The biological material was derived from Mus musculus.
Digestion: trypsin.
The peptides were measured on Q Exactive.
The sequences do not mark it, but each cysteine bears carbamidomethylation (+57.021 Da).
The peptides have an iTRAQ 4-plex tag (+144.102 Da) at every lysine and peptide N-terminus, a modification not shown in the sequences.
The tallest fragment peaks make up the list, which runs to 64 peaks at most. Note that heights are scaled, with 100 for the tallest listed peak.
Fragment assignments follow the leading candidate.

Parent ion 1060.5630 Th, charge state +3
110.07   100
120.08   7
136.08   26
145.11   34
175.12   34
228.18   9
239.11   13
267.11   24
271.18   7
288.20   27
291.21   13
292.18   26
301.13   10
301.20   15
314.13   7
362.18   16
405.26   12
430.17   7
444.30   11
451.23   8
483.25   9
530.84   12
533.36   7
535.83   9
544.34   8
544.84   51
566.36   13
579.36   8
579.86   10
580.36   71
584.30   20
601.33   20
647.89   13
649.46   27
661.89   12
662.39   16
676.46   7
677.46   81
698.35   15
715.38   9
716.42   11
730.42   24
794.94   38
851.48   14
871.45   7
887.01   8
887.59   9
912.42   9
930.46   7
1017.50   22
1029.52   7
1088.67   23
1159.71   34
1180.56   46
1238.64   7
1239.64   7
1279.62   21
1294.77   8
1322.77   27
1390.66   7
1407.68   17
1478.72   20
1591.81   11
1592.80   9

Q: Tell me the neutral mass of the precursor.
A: The m/z less the proton mass (1.00728), all multiplied by 3, is 3178.667 Da.

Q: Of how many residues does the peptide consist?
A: 25 residues long.

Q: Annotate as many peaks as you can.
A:
* 175.12 = y1 +R
* 288.20 = y2 +L
* 601.33 = y5 +PSE
* 715.38 = y6 +N
* 930.46 = y8 +TN
* 1017.50 = y9 +S
* 1180.56 = y10 +Y
* 1279.62 = y11 +V
* 1407.68 = y12 +Q
* 1478.72 = y13 +A
* 1591.81 = y14 +L
* 292.18 = b1 +F
* 405.26 = b2 +I
* 677.46 = b3 +K
* 887.59 = b5 +PL
* 444.30 = b5²⁺
* 1088.67 = b7 +SN
* 544.84 = b7²⁺
* 1159.71 = b8 +A
* 580.36 = b8²⁺
* 1322.77 = b9 +Y
* 661.89 = b9²⁺
* 730.42 = b10²⁺ +H
* 794.94 = b11²⁺ +E
* 851.48 = b12²⁺ +L
* 887.01 = b13²⁺ +A
* 271.18 = y2-NH3
* 584.30 = y5-NH3
* 698.35 = y6-NH3
* 1390.66 = y12-NH3
* 535.83 = b7-H2O²⁺
* 649.46 = a3
* 239.11 = HE-CO internal
* 267.11 = HE internal
* 301.13 = YH internal
* 314.13 = PSE internal
* 430.17 = YHE internal
* 451.23 = HELA internal
* 483.25 = PLSNA internal
* 110.07 = Imm-H
* 120.08 = Imm-F
* 136.08 = Imm-Y
* 145.11 = cleaved tag
* 662.39 = b9²⁺ 13C

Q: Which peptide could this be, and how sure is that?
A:
1. FIKPLSNAYHELAQVYSTNNPSELR [0.99]

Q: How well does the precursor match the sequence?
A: Computed m/z 1060.5624, giving +0.5 ppm error.

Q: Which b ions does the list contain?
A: b1, b2, b3, b5, b7, b8, b9, b10, b11, b12 and b13.

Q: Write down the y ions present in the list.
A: y1, y2, y5, y6, y8, y9, y10, y11, y12, y13 and y14.

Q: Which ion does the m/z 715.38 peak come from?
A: At m/z 715.38 the ion is y6, which denotes the last 6 residues (NPSELR), charge 1+.